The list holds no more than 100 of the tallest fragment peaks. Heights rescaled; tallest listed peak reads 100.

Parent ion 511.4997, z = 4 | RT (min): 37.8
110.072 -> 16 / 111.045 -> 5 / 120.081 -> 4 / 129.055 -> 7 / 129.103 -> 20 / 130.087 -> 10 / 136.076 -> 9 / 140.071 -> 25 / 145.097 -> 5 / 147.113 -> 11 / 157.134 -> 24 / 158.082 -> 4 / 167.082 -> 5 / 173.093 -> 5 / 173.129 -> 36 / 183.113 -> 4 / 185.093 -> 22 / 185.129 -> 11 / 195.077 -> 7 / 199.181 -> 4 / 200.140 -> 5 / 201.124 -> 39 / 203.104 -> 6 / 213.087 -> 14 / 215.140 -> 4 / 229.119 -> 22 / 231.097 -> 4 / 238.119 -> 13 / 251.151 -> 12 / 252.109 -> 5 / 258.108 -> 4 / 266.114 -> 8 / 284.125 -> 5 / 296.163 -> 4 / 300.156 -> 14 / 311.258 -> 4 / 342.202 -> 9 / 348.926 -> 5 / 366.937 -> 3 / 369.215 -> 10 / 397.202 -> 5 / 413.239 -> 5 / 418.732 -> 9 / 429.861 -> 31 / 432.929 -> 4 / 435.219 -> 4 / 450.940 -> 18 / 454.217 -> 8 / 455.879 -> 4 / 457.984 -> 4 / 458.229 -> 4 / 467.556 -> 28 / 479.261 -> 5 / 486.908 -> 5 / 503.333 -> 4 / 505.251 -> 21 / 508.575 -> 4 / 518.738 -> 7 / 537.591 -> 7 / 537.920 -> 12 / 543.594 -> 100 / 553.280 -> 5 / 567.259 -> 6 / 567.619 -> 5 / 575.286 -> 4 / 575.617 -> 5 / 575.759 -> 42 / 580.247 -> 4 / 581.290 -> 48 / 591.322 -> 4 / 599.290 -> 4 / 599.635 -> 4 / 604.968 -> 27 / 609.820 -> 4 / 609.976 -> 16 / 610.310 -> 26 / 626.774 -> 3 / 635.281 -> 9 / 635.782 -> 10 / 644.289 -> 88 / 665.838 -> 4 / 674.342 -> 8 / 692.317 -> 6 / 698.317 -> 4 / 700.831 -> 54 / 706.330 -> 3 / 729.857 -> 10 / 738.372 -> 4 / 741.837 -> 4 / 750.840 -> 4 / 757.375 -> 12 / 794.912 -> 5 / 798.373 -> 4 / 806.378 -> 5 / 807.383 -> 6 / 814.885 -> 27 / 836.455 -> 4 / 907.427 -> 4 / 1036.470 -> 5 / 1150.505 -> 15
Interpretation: ETALDILHNENSDRGGSSK
Probability correct: 99%
Elemental formula: C82H135N27O34 | Precursor mass error: +1.6 ppm | Bond coverage: 12 of 18
Peak assignments:
ion	m/z
y1	147.113
y5	435.219
y6	591.322
y6^2+	296.163
y9	907.427
y9^2+	454.217
y10	1036.470
y10^2+	518.738
y11	1150.505
y11^2+	575.759
y12^2+	644.289
y12^3+	429.861
y13^2+	700.831
y13^3+	467.556
y14^2+	757.375
y14^3+	505.251
y15^2+	814.885
y15^3+	543.594
y16^3+	581.290
y17^3+	604.968
b2	231.097
y1-H2O	129.103
y1-NH3	130.087
y12-H2O^2+	635.281
y12-NH3^2+	635.782
y13-NH3^2+	692.317
y15-NH3^2+	806.378
b2-H2O	213.087
b3-H2O	284.125
a2	203.104
int(TA-CO)	145.097
int(AL-CO)	157.134
int(TA)	173.093
int(AL)	185.129
int(LD-CO)	201.124
int(LD)	229.119
int(LH)	251.151
int(HN)	252.109
int(ALD)	300.156
int(LDI)	342.202
int(ALDI)	413.239
int(DILH)	479.261
Imm-H	110.072

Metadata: The origin of the sample is Homo sapiens. The protease here was trypsin. Fragmentation mode: HCD.